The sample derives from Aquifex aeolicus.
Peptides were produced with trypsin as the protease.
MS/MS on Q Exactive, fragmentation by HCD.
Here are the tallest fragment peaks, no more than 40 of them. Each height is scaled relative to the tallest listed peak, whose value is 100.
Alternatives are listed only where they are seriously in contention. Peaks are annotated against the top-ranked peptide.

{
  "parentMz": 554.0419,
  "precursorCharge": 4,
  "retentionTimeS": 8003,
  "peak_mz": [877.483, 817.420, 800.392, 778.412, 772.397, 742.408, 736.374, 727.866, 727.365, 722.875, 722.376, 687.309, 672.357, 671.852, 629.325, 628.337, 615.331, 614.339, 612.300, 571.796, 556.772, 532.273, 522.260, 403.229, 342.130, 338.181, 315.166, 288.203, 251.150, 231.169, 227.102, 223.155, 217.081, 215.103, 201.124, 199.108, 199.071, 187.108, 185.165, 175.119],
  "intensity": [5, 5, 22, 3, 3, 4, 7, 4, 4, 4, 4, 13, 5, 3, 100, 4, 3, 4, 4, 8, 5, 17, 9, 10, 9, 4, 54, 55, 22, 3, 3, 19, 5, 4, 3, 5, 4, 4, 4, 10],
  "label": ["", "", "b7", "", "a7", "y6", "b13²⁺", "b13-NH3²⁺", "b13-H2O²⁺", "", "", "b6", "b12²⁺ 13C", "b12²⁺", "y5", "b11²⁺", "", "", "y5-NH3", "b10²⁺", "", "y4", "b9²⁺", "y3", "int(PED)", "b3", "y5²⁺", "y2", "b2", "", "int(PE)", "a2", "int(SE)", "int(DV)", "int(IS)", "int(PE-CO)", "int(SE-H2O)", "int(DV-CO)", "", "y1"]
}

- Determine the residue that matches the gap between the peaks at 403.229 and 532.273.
  The difference is 129.044, which corresponds to glutamate (E), residue mass 129.043.

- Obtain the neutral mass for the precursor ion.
  Applying (m/z − 1.00728) × 4 yields 2212.138 Da.

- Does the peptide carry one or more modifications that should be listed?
  No reportable modification.

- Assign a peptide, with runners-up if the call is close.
  * HISYGEIKDVLSELPEDIR: 0.99